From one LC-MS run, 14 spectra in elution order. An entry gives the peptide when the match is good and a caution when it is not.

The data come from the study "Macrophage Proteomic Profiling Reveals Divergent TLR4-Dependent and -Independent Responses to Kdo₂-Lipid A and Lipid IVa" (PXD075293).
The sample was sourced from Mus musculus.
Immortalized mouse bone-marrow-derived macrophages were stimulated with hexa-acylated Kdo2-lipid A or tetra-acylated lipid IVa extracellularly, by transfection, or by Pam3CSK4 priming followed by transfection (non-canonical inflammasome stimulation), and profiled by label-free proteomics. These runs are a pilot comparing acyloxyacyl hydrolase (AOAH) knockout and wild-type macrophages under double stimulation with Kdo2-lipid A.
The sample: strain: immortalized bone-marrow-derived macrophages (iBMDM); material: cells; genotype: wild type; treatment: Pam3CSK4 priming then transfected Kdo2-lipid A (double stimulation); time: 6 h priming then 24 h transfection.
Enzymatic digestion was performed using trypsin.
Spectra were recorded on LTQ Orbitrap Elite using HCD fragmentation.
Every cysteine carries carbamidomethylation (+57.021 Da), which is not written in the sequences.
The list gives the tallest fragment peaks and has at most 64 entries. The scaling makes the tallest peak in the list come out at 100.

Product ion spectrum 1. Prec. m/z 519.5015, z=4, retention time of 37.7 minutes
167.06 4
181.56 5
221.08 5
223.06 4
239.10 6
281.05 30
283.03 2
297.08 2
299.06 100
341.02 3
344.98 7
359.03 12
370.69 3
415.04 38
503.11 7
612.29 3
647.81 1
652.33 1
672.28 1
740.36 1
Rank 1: RLVHQNSASDDAEASM[Oxidation]ISK (60%)
What each peak is: 612.29 b11²⁺, 647.81 b12²⁺, 652.33 y6

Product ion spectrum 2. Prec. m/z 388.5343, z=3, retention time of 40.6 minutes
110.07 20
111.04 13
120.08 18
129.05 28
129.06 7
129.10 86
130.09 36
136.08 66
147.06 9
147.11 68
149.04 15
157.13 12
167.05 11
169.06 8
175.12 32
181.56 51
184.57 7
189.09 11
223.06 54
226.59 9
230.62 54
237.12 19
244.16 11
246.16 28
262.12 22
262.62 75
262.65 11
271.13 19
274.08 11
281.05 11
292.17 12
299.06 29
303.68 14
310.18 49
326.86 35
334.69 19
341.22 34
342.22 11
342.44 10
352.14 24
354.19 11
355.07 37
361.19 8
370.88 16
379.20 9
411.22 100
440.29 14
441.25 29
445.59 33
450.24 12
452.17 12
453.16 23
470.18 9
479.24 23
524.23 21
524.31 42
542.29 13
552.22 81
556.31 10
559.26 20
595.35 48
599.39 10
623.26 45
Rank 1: QM[Oxidation]HGVAITYK (99%)
Explained intensity: 44%
Cleavages seen: 6 of 9
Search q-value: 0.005
Protein match: Interferon-induced, double-stranded RNA-activated protein kinase (Eif2ak2, Q03963)
What each peak is: 110.07 imm H, 129.10 y1-H2O, 130.09 y1-NH3, 136.08 imm Y, 147.11 y1, 226.59 b4-H2O²⁺, 292.17 y2-H2O, 310.18 y2, 341.22 int(GVAI), 411.22 y3, 452.17 b4-H2O, 453.16 b4-NH3, 470.18 b4, 524.31 y4, 552.22 b5-NH3, 595.35 y5, 623.26 b6-NH3

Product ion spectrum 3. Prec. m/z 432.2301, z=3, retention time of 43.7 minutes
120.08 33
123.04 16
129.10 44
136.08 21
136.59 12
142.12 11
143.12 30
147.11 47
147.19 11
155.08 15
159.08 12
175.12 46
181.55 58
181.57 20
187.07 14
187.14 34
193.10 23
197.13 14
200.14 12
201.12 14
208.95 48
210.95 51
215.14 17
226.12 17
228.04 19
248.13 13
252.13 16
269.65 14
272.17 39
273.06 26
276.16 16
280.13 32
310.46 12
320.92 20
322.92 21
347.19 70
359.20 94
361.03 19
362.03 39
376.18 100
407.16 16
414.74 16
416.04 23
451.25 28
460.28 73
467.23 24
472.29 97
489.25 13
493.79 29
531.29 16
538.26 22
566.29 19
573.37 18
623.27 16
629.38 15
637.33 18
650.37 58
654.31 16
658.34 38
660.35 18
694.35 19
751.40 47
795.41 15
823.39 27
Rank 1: VTHEVAGELSPR (99%)
Explained intensity: 24%
Cleavages seen: 9 of 11
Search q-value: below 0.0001
Protein match: Inactive tyrosine-protein kinase PEAK1 (Peak1, Q69Z38)
What each peak is: 136.59 y2²⁺, 175.12 y1, 201.12 b2, 272.17 y2, 359.20 y3, 467.23 b4, 472.29 y4, 566.29 b5, 637.33 b6, 658.34 y6, 694.35 b7, 823.39 b8

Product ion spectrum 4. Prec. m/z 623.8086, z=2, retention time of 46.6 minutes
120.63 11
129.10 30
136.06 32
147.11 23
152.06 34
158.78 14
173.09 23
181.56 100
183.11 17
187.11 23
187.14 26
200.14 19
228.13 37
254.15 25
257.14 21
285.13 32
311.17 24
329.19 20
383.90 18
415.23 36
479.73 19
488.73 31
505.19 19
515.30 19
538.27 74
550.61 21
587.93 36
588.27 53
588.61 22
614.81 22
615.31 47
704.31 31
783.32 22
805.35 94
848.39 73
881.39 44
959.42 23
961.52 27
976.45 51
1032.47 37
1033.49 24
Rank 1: LTNITCEPGNK (99%)
Explained intensity: 29%
Cleavages seen: 6 of 10
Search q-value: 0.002
Protein match: AI607873 protein (Ifi207, B2RWU7)
What each peak is: 129.10 y1-H2O, 147.11 y1, 187.14 a2, 311.17 b3-H2O, 329.19 b3, 415.23 y4, 614.81 prec-H2O²⁺, 615.31 prec-NH3²⁺, 704.31 y6, 805.35 y7, 1032.47 y9

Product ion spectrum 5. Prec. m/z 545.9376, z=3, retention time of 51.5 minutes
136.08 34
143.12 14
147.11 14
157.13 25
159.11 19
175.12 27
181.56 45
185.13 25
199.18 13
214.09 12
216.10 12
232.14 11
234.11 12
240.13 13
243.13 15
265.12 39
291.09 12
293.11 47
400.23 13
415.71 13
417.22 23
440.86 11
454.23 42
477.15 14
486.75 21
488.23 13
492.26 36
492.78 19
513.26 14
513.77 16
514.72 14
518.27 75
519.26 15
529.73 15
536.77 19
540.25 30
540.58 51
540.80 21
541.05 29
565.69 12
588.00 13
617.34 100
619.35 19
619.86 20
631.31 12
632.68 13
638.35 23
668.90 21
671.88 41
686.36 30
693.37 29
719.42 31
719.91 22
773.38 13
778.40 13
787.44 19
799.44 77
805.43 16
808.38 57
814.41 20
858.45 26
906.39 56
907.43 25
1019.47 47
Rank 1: KEPESYDGIVTNQR (90%)
Explained intensity: 25%
Cleavages seen: 6 of 13
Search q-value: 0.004
Protein match: Purine nucleoside phosphorylase LACC1 (Lacc1, Q8BZT9)
What each peak is: 136.08 imm Y, 175.12 y1, 234.11 b4-NH3²⁺, 240.13 b2-H2O, 417.22 y3, 518.27 y4, 617.34 y5, 787.44 y7, 906.39 b8, 1019.47 b9

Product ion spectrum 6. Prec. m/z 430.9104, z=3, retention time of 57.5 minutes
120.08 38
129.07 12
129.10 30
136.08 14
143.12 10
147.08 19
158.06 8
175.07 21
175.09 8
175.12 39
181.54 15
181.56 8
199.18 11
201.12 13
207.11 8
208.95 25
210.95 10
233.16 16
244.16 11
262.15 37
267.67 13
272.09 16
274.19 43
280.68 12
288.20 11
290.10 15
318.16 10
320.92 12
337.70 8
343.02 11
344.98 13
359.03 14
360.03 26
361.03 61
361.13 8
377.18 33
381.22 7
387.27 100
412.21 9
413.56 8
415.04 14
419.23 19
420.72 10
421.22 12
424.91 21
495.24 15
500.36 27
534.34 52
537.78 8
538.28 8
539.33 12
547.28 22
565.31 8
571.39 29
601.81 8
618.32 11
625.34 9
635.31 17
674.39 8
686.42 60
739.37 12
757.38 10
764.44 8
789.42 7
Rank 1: KINQDGTFLVR (90%)
Explained intensity: 29%
Cleavages seen: 4 of 10
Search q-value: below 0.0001
What each peak is: 120.08 imm F, 175.12 y1, 267.67 y4²⁺, 274.19 y2, 337.70 y6-H2O²⁺, 387.27 y3, 424.91 prec-H2O³⁺, 534.34 y4, 739.37 b7-H2O, 757.38 b7, 789.42 y7-H2O

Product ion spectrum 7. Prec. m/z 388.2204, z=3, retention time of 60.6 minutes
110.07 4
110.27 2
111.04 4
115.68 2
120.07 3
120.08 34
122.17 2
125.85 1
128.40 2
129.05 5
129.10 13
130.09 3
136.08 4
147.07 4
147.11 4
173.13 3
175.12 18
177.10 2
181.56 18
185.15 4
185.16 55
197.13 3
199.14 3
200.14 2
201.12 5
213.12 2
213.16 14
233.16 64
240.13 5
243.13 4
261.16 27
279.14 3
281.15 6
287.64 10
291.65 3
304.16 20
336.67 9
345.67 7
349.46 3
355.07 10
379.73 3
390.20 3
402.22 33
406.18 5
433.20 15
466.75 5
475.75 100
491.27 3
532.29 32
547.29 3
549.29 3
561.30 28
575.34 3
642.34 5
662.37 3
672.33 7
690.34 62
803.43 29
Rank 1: VLFLEKEER (99%)
Explained intensity: 79%
Cleavages seen: 8 of 8
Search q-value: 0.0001
Protein match: Amyloid beta A4 precursor protein-binding family B member 1-interacting protein (Apbb1ip, Q8R5A3)
What each peak is: 120.08 imm F, 175.12 y1, 185.16 a2, 213.16 b2, 233.16 int(LF-CO), 243.13 int(LE), 261.16 int(LF), 281.15 y4²⁺, 304.16 y2, 336.67 y5-H2O²⁺, 345.67 y5²⁺, 390.20 int(FLE), 402.22 y6²⁺, 433.20 y3, 466.75 y7-H2O²⁺, 475.75 y7²⁺, 532.29 y8²⁺, 561.30 y4, 672.33 y5-H2O, 690.34 y5, 803.43 y6

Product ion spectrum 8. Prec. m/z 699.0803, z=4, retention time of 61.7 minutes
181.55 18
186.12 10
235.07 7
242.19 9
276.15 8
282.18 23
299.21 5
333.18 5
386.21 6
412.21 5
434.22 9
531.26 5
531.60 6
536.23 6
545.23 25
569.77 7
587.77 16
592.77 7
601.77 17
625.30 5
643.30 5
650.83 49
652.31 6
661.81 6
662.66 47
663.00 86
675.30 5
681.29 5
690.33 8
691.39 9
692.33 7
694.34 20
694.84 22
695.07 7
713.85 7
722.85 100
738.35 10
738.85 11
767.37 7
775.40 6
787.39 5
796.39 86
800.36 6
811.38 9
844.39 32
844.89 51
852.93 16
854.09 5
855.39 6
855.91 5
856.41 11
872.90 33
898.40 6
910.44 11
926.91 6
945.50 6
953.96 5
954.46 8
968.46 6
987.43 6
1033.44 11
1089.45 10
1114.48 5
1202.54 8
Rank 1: SM[Oxidation]KPPGGESSDLFGSPEEGISSSKPNR (90%)
Explained intensity: 47%
Cleavages seen: 12 of 26
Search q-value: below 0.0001
Protein match: Jupiter microtubule associated homolog 2 (Jpt2, Q6PGH2)
What each peak is: 235.07 b2, 386.21 y3, 434.22 y12³⁺, 531.26 y15³⁺, 531.60 y15³⁺ M+1, 536.23 b11-H2O²⁺, 545.23 b11²⁺, 592.77 b12-H2O²⁺, 601.77 b12²⁺, 650.83 y12²⁺, 675.30 b13²⁺, 694.34 y13²⁺, 694.84 y13²⁺ M+1, 713.85 y14-H2O²⁺, 722.85 y14²⁺, 775.40 y7, 787.39 y15-H2O²⁺, 796.39 y15²⁺, 800.36 b8, 852.93 y16²⁺, 910.44 y17²⁺, 945.50 y9, 953.96 y18²⁺, 954.46 y18²⁺ M+1, 1089.45 b11, 1202.54 b12

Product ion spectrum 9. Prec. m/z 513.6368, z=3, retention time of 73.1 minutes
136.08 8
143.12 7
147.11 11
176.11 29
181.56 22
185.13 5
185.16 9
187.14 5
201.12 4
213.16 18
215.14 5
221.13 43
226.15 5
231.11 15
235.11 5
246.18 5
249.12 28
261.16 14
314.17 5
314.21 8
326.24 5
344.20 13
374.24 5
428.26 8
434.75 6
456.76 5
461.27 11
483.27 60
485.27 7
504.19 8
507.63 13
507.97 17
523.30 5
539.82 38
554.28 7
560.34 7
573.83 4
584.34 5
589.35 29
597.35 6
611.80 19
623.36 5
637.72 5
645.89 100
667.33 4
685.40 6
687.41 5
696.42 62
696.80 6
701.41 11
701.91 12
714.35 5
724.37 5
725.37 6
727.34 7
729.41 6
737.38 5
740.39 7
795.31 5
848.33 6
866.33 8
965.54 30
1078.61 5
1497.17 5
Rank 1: FTLVLPKEEVHVK (99%)
Explained intensity: 65%
Cleavages seen: 9 of 12
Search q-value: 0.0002
Protein match: Signal-transducing adaptor protein 1 (Stap1, Q9JM90)
What each peak is: 147.11 y1, 185.16 int(LV-CO), 187.14 int(TL-CO), 213.16 int(LV), 215.14 int(TL), 221.13 a2, 226.15 int(PK), 231.11 b2-H2O, 246.18 y2, 249.12 b2, 314.21 int(TLV), 326.24 int(LVL), 344.20 b3-H2O, 434.75 y7²⁺, 461.27 b4, 483.27 y8²⁺, 507.63 prec-H2O³⁺, 507.97 prec-NH3³⁺, 539.82 y9²⁺, 589.35 y10²⁺, 645.89 y11²⁺, 687.41 y12-H2O²⁺, 696.42 y12²⁺, 740.39 y6, 965.54 y8

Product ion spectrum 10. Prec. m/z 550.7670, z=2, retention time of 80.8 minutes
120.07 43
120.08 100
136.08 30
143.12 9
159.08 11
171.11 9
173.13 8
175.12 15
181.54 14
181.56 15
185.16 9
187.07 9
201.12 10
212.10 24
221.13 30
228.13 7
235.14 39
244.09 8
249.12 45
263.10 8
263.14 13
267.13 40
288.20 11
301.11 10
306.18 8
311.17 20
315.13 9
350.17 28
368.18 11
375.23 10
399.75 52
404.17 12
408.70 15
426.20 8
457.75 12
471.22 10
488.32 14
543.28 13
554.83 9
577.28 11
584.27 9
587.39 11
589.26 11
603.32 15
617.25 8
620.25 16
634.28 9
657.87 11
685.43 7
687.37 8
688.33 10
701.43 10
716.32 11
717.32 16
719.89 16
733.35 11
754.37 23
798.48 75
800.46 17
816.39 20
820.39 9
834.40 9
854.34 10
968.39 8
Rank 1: VYNEAGVTFT (99%)
Explained intensity: 40%
Cleavages seen: 5 of 9
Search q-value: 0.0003
Protein match: Glutamate dehydrogenase 1, mitochondrial (Glud1, P26443)
What each peak is: 120.07 y1, 120.08 imm F, 136.08 imm Y, 228.13 int(AGV), 235.14 a2, 249.12 y2-H2O, 263.14 b2, 267.13 y2, 315.13 int(NEA), 350.17 y3-H2O, 368.18 y3, 617.25 b6-NH3, 634.28 b6, 716.32 b7-NH3, 733.35 b7, 816.39 b8-H2O, 820.39 y8-H2O, 834.40 b8

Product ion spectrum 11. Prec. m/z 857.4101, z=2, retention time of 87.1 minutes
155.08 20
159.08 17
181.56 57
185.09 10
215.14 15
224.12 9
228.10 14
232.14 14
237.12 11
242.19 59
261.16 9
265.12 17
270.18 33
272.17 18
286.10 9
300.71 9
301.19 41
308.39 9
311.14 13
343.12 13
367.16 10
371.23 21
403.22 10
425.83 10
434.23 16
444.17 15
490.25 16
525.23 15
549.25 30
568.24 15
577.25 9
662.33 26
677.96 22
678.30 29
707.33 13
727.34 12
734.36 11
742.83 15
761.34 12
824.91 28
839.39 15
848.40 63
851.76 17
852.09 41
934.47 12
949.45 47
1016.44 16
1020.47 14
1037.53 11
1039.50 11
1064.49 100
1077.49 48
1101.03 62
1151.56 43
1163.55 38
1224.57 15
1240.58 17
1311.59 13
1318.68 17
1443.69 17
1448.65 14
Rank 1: STLTSFGADQVM[Oxidation]DLGR (90%)
Explained intensity: 18%
Cleavages seen: 6 of 15
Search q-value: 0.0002
Protein match: Solute carrier family 15 member 3 (Slc15a3, Q8BPX9)
What each peak is: 232.14 y2, 403.22 b4, 490.25 b5, 848.40 prec-H2O²⁺, 949.45 y8, 1020.47 y9, 1077.49 y10, 1224.57 y11, 1311.59 y12

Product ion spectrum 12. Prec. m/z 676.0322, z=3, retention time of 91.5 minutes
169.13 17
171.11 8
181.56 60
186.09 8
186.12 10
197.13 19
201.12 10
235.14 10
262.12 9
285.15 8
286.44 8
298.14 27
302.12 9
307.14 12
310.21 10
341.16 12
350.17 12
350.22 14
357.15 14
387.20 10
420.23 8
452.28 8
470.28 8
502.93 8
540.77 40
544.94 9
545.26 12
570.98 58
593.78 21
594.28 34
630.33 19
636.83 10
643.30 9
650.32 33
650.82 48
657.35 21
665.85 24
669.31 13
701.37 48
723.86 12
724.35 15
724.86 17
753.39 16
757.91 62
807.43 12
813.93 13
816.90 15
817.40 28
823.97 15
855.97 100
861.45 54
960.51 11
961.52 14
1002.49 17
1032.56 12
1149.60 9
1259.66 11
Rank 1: DSLPVIAAPSM[Oxidation]WTRPQIK (90%)
Explained intensity: 36%
Cleavages seen: 6 of 17
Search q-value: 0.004
Protein match: Golgi resident protein GCP60 (Acbd3, Q8BMP6)
What each peak is: 298.14 b3-H2O, 310.21 int(LPV), 452.28 int(PVIAA), 570.98 y15³⁺, 630.33 y10²⁺, 657.35 y11-NH3²⁺, 665.85 y11²⁺, 701.37 y12²⁺, 757.91 y13²⁺, 807.43 y14²⁺, 823.97 y15-CH4SO²⁺, 855.97 y15²⁺, 1259.66 y10

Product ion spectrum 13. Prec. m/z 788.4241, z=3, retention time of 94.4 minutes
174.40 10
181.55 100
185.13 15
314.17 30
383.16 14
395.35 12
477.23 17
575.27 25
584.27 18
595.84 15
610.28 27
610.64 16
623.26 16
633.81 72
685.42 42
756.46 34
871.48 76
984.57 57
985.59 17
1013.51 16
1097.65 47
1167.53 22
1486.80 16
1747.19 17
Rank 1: LAEPQNQGNSQVLLDAPIQLSK (90%)
Explained intensity: 44%
Cleavages seen: 8 of 21
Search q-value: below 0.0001
Protein match: ATP-binding cassette sub-family F member 3 (Abcf3, Q8K268)
What each peak is: 185.13 b2, 314.17 b3, 685.42 y6, 756.46 y7, 871.48 y8, 984.57 y9, 1097.65 y10, 1167.53 b11

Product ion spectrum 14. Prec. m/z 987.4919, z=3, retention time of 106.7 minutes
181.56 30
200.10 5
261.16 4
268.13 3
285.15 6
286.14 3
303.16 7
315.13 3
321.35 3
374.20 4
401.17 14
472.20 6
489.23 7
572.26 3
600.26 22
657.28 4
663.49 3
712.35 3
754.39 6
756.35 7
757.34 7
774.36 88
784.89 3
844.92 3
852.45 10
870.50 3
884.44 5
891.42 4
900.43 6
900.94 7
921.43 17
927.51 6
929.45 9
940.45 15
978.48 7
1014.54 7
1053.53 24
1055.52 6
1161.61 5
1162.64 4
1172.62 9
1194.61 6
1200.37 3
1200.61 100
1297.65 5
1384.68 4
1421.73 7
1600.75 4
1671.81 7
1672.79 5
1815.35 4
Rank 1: TPVPETNIPGSTPTM[Oxidation]PYFSGPVADDLIK (90%)
Explained intensity: 9%
Cleavages seen: 8 of 27
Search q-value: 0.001
Protein match: Receptor-interacting serine/threonine-protein kinase 1 (Ripk1, Q60855)
What each peak is: 784.89 y14²⁺, 852.45 b8, 870.50 y8, 927.51 y9, 1014.54 y10, 1161.61 y11, 1194.61 b12, 1421.73 y13